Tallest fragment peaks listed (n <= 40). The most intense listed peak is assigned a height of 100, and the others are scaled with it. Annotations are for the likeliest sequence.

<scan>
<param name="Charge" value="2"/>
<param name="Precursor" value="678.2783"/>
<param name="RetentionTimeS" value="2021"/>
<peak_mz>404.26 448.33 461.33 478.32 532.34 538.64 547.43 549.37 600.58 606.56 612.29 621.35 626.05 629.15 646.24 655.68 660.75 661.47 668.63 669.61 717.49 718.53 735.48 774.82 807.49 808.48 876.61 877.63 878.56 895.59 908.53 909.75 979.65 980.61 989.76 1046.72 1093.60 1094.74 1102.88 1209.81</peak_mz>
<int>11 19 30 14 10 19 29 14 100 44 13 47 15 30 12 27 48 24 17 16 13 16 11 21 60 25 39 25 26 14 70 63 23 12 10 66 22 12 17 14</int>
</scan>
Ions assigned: y4 (461.33), y5 (621.35), y6 (807.49), y7 (908.53), y8 (979.65), y9 (1093.60), y9²⁺ (547.43), b4 (448.33), b5 (549.37), b6 (735.48), b7 (895.59), b5-NH3 (532.34), b6-H2O (717.49), y3 or y6²⁺ (404.26), y6 iso1 (808.48), y8 iso1 (980.61), y9 iso1 (1094.74)
Ranked matches:
- DFNATWC[Carbamidomethyl]GPC[Carbamidomethyl]K, probability 0.99
Modifications: carbamidomethylation on C7 and carbamidomethylation on C10
Explained intensity: 38%
Backbone bonds with an ion: 6 of 10
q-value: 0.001
Protein match: Thioredoxin (trxA, A0AAE2EII2)
Observed mass: 1354.542 Da
Termini: one end was not made by the enzyme
Order not shown by the fragments: D1-F2, G8-K11

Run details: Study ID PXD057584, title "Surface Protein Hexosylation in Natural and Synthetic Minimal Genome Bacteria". The study's record names Mycoplasmoides genitalium G37 and Mycoplasma mycoides subsp. capri str. GM12. Sample details: strain: JCVI-Syn3A; material: membrane-enriched cell fraction; genotype: synthetic minimal genome; medium: SP4 medium with 3 mg/mL maltose; time: stationary phase; extract: trypsin/Lys-C digest, C18 cleanup. The sample was digested using trypsin. The peptides were measured on LTQ Orbitrap Velos Pro. Fragment tolerance: 0.5 m/z.